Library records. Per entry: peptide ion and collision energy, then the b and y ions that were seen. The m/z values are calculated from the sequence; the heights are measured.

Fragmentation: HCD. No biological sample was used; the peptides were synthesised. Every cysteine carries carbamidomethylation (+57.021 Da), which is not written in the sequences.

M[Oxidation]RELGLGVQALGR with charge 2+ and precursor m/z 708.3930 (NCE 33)
175.1190 67 y1
232.1404 24 y2
304.1438 5 b2
345.2245 8 y3
416.2616 16 y4
436.7366 7 b8^2
500.7658 17 b9^2
536.2844 17 b10^2
544.3202 26 y5
634.8753 63 y12^2
643.3886 34 y6
700.4100 80 y7
773.3975 20 b7
813.4941 26 y8
870.5156 100 y9
872.4658 19 b8
983.5997 51 y10
1071.5615 6 b10
1112.6422 77 y11
1241.6671 16 b12

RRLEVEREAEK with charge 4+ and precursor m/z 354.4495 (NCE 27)
147.1128 13 y1
157.1084 4 b2^2
278.1717 8 b4^2
313.8543 9 b7^3
316.6718 5 y5^2
327.7059 3 b5^2
356.8685 18 b8^3
380.5475 24 b9^3
392.2272 6 b6^2
423.5617 100 b10^3
430.7273 6 y7^2
495.2485 4 y8^2

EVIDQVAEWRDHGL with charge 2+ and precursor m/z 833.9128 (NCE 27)
229.1183 51 b2
326.1823 14 y3
342.2024 9 b3
441.2092 9 y4
457.2293 12 b4
541.7725 3 y9^2
585.2878 20 b5
597.3104 35 y5
605.8018 24 y10^2
663.3153 31 y11^2
684.3563 15 b6
719.8573 59 y12^2
739.8548 37 b12^2
755.3934 6 b7
768.3655 30 b13^2
769.3915 11 y13^2
783.3896 45 y6
884.4360 6 b8
912.4323 34 y7
983.4694 100 y8
1070.5153 3 b9
1082.5377 37 y9
1210.5963 23 y10
1226.6165 7 b10
1325.6233 41 y11
1341.6433 14 b11
1438.7074 13 y12

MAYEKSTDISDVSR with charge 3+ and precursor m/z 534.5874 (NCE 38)
175.1190 26 y1
181.1133 1 y3^2
203.0849 28 b2
262.1510 19 y2
282.1428 2 y5^2
338.6848 1 y6^2
361.2194 81 y3
366.1482 7 b3
463.6998 1 b8^2
476.2463 35 y4
490.2382 2 y9^2
495.1908 5 b4
520.2419 1 b9^2
554.2856 20 y10^2
563.2784 100 y5
618.8069 3 y11^2
623.2858 2 b5
676.3624 43 y6
700.3386 4 y12^2
710.3178 3 b6
735.8572 4 y13^2
791.3893 19 y7
811.3655 1 b7
892.4371 25 y8
926.3924 9 b8
979.4691 61 y9
1039.4764 1 b9
1107.5641 14 y10
1236.6067 4 y11

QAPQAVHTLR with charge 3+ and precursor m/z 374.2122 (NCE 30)
175.1190 46 y1
200.1030 14 b2
263.6584 44 y4^2
288.2030 9 y2
297.1557 26 b3
348.7112 14 y6^2
389.2507 52 y3
461.2669 100 y8^2
526.3096 57 y4
625.3780 18 y5
696.4152 35 y6
824.4737 16 y7

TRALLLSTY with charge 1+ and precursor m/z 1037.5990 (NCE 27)
258.1561 36 b2
329.1932 21 b3
555.3613 32 b5
668.4454 48 b6
755.4774 36 b7
856.5251 100 b8
936.5513 26 y8

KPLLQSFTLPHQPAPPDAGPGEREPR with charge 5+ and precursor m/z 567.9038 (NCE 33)
175.1190 5 y1
226.1550 5 b2
272.1717 61 y2
279.1613 1 y4^2
280.8156 1 y7^3
290.6945 2 b5^2
334.2105 2 b6^2
339.2391 8 b3
343.6826 1 y5^2
394.1950 11 y11^3
401.2143 2 y3
407.7447 1 b7^2
420.7198 3 y7^2
426.5460 60 y12^3
449.2305 6 y8^2
452.3231 14 b4
458.2686 10 b8^2
482.5759 1 y14^3
484.7491 67 y9^2
514.8106 1 b9^2
525.2621 1 y15^3
542.2625 23 y10^2
557.3154 2 y4
570.9484 3 y16^3
580.3817 8 b5
590.7889 100 y11^2
603.2993 11 y17^3
631.8664 11 b11^2
639.3153 71 y12^2
640.9940 1 y18^3
667.4138 15 b6
674.6766 4 y19^3
674.8339 2 y13^2
695.8957 36 b12^2
723.3602 34 y14^2
723.6994 1 y20^3
744.4221 3 b13^2
752.7101 2 y21^3
779.9407 17 b14^2
787.3895 5 y15^2
814.4822 3 b7
855.9189 2 y16^2
904.4454 4 y17^2
915.5298 4 b8
968.4908 2 y9
1028.6139 6 b9
1125.6666 1 b10
1262.7256 2 b11